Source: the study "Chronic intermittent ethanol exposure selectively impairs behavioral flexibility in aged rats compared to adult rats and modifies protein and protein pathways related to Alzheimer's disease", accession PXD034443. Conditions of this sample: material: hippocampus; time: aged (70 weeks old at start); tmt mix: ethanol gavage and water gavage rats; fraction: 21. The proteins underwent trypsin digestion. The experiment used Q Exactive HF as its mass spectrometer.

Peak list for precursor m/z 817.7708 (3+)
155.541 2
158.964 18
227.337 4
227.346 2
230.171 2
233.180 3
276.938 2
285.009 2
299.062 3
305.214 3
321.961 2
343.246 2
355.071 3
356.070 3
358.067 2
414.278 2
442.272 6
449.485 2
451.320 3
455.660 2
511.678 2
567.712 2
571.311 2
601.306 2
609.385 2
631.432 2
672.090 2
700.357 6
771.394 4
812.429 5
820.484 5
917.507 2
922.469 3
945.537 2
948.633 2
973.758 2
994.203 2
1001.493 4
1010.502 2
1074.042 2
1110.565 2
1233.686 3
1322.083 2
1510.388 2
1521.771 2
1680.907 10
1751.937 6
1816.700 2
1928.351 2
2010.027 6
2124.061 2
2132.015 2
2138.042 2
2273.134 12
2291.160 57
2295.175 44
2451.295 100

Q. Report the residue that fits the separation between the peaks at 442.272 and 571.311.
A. A residue mass of 129.043, that of glutamate (E), matches the observed gap of 129.039.

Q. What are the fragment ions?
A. {"y1+": 451.320, "y3+": 609.385, "y5+": 820.484, "y13+": 1680.907, "y14+": 1751.937, "y16+": 2010.027, "b1+": 442.272, "b2+": 571.311, "b3+": 700.357, "b4+": 771.394, "y6-NH3+": 917.507, "b8-NH3++": 601.306, "a1+": 414.278, "parent+": 2451.295, "tag ion": 305.214}

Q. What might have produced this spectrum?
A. (tmtpro)-HEEAPGHRPTTNPNASK(tmtpro), very high, 99%

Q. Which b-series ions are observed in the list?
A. b1, b2, b3 and b4.

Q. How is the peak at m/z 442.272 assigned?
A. At m/z 442.272: b1+, corresponding to the first residue (H), charge 1+.